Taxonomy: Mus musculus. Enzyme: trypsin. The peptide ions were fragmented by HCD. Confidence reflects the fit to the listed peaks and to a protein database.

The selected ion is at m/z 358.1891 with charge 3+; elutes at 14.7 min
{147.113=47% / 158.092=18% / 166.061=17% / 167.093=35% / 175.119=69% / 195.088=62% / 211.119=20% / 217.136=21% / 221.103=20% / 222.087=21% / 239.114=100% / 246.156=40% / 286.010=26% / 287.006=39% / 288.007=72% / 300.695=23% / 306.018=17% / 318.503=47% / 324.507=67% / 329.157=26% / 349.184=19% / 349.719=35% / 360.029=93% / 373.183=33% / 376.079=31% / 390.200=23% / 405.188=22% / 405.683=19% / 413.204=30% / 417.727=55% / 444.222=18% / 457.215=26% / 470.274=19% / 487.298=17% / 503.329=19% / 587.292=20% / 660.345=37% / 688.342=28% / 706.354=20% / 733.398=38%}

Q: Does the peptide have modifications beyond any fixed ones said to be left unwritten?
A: No, none.

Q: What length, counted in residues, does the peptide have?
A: Number of residues: 9.

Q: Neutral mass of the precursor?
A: That works out to 1071.545 Da: (m/z − 1.00728) × 3.

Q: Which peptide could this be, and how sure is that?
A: THTGERPFK
Estimated confidence: near certain

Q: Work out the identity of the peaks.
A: {"147.11": "y(1)", "211.12": "a(2)", "221.10": "b(2)-H2O", "239.11": "b(2)", "324.51": "y(8)^3", "417.73": "y(7)^2", "444.22": "int(TGER)", "733.40": "y(6)"}